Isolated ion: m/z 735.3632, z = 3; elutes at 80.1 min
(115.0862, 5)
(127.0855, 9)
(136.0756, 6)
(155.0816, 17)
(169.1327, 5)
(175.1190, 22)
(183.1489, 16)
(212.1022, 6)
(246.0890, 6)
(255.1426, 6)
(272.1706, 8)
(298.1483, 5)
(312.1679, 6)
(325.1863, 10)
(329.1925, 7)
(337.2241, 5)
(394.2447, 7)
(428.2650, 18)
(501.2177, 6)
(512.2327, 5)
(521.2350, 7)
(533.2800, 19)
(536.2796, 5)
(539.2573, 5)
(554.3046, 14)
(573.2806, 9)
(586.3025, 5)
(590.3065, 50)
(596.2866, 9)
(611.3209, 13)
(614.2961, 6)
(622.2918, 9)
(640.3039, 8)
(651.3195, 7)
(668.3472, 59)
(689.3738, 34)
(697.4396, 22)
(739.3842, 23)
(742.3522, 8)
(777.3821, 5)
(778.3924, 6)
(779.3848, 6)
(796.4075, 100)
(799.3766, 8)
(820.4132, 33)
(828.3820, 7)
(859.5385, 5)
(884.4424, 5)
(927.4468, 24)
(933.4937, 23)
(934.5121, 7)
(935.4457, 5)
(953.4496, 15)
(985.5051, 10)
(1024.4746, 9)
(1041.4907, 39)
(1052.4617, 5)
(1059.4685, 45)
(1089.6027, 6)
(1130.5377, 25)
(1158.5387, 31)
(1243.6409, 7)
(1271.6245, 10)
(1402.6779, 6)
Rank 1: GPMTGGIQGPGPINMGAGGPQGPR
Probability: 0.99
Next best: none
Mods: none | Chemical formula: C92H150N30O29S2 | Monoisotopic mass: 2203.0626 Da | Precursor error: +2.3 ppm | Backbone bonds with an ion: 16 of 23 | Organism: Mus musculus | Measured neutral mass: 2203.068 Da | Residues whose order the peaks leave open: G1-P2, M3-G6, P10-G11, P12-I13, P20-Q21
Labelled peaks:
- a2, 127.0855
- b2, 155.0816
- y1, 175.1190
- int. GPG, 212.1022
- int. NM, 246.0890
- y2-NH3, 255.1426
- y2, 272.1706
- y3-NH3, 312.1679
- int. PIN, 325.1863
- y3, 329.1925
- b6, 501.2177
- y5, 554.3046
- a7, 586.3025
- b7-H2O, 596.2866
- y6, 611.3209
- b7, 614.2961
- y7-NH3, 651.3195
- y7, 668.3472
- y8, 739.3842
- b8, 742.3522
- y9-NH3, 779.3848
- y9, 796.4075
- b9, 799.3766
- y10, 927.4468
- b11-H2O, 935.4457
- b11, 953.4496
- y11, 1041.4907

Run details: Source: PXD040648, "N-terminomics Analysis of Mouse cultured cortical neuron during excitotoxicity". Sample species: Mus musculus. Recorded for this sample: strain: C57BL/6; material: primary cortical neurons (embryonic, 7 days in vitro); medium: neurobasal medium with B27; extract: N-terminal peptide enrichment (TAILS); fraction: fraction 1. Digestion: trypsin. Instrument = LTQ Orbitrap; fragmentation = HCD.